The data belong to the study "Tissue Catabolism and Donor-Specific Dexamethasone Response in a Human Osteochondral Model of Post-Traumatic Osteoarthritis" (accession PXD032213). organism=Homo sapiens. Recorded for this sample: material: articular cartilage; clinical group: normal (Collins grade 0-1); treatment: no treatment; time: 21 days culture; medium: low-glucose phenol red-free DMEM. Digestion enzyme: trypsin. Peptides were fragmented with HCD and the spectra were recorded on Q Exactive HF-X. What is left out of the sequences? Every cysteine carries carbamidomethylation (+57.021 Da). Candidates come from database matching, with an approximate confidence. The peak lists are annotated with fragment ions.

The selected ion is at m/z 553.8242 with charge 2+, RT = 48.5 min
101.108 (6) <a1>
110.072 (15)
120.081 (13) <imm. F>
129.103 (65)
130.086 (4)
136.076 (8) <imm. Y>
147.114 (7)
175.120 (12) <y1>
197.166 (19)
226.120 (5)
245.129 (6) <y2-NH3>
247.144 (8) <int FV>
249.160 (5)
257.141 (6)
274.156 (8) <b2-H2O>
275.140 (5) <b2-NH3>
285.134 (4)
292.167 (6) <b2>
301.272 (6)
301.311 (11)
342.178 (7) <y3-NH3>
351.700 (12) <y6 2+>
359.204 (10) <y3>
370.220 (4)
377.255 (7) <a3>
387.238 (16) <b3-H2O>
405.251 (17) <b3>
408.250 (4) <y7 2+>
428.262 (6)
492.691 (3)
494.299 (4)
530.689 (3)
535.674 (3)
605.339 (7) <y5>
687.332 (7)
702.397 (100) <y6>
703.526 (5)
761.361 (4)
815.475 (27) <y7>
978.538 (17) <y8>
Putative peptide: KYLPFVPSR (confident)
Mods: none | Molecular formula: C54H83N13O12 | Theoretical neutral mass: 1105.6284 Da | Error: +4.9 ppm | Taxon: Homo sapiens | Neutral mass: 1105.634 Da | Specificity: one end was not made by the enzyme | Order not shown by the fragments: F5-V6, P7-S8